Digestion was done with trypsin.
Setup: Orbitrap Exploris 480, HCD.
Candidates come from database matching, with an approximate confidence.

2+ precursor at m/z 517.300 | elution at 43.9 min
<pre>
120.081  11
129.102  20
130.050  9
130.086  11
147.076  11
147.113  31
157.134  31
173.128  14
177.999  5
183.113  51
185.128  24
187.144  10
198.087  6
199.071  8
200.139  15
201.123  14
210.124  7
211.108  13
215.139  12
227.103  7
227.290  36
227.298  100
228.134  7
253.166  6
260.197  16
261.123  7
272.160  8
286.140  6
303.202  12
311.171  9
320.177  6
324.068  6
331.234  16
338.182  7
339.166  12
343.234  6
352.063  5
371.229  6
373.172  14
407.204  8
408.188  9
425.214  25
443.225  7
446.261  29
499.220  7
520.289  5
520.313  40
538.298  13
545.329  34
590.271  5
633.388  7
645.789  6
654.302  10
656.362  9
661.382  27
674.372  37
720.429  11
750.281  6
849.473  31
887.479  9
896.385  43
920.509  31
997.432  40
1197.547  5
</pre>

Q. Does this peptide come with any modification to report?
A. Nope.

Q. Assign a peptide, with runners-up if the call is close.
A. IAESIPYLK (confidence 99%)

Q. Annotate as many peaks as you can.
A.
y_1-H2O: 129.102
y_1-NH3: 130.086
y_1: 147.113
a_2: 157.134
b_2: 185.128
y_2: 260.197
y_4: 520.313
y_6: 720.429
y_7: 849.473
b_8: 887.479
y_8: 920.509

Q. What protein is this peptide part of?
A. Aspartyl/asparaginyl beta-hydroxylase (ASPH, Q12797), residues 504 to 512.